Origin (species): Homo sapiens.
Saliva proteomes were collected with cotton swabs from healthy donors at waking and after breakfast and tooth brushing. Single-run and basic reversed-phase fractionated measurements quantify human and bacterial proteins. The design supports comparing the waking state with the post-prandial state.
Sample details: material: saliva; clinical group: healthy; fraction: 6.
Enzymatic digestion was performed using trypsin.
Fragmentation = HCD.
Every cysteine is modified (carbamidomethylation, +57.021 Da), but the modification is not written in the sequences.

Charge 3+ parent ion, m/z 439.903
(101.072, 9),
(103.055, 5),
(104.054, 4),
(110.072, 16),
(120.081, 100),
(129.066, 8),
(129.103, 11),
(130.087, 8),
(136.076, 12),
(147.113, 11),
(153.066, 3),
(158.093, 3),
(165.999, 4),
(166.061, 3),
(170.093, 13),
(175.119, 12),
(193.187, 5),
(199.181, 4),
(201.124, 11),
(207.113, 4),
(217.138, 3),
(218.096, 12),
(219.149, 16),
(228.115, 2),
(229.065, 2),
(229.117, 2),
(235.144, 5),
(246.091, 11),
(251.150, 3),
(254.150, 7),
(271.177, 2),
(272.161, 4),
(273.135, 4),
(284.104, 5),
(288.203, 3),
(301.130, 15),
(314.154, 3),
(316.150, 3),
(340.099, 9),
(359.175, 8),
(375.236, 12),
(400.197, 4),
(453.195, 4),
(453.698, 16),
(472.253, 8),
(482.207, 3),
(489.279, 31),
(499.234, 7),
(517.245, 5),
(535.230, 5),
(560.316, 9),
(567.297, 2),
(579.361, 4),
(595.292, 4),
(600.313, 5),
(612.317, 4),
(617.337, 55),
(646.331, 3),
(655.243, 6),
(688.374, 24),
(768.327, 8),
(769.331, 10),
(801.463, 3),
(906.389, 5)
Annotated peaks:
175.119  y1 +R
288.203  y2 +L
375.236  y3 +S
489.279  y4 +N
560.316  y5 +A
617.337  y6 +G
688.374  y7 +A
801.463  y8 +L
246.091  b2 +NM
359.175  b3 +L
517.245  b5 +GT
158.093  y1-NH3
271.177  y2-NH3
472.253  y4-NH3
600.313  y6-NH3
229.065  b2-NH3
499.234  b5-H2O
612.317  b6-H2O
218.096  a2
254.150  int LGT-H2O
272.161  int LGT
104.054  M immonium
Peptide: NMLGTLAGANSLR (prob. 99%)
Chemical formula: C54H96N18O18S; Monoisotopic mass: 1316.6871 Da; Share of listed intensity explained: 39%; Protein match: Plakophilin-1 (PKP1, Q13835); Protein positions: 729-741; Species: Homo sapiens; Observed mass: 1316.687 Da; Residues the ladder does not order: N1-M2, G4-T5